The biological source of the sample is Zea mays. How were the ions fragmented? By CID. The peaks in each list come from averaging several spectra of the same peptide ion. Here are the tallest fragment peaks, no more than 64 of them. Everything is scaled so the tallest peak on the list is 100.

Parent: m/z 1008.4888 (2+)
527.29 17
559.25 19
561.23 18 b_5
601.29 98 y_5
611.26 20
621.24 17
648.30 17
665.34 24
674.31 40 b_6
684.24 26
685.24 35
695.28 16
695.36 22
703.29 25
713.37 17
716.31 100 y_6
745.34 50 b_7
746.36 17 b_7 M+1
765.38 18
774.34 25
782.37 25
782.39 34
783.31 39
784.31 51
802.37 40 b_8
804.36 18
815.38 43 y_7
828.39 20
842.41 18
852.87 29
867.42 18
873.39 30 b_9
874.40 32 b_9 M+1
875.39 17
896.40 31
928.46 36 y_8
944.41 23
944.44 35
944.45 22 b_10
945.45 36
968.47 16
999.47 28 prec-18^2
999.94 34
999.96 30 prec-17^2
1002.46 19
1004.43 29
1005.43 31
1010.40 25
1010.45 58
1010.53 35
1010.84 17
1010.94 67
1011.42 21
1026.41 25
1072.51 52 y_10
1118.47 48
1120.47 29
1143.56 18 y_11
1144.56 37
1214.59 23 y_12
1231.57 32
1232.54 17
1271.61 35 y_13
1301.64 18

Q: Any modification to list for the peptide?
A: Yes. What should be reported: carbamidomethylation on C3.

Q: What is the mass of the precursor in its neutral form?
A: First m/z − 1.00728, then × 2: 2014.963 Da.

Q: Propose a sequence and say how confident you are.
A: VSC[+57.0215]VDLAGAAGSLVDPDDVR
Certainty: high, 99%

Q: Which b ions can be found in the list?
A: b5, b6, b7, b8, b9 and b10.

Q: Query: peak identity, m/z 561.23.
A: m/z 561.23 is identified as b_5, representing the first 5 residues (VSCVD), charge 1+.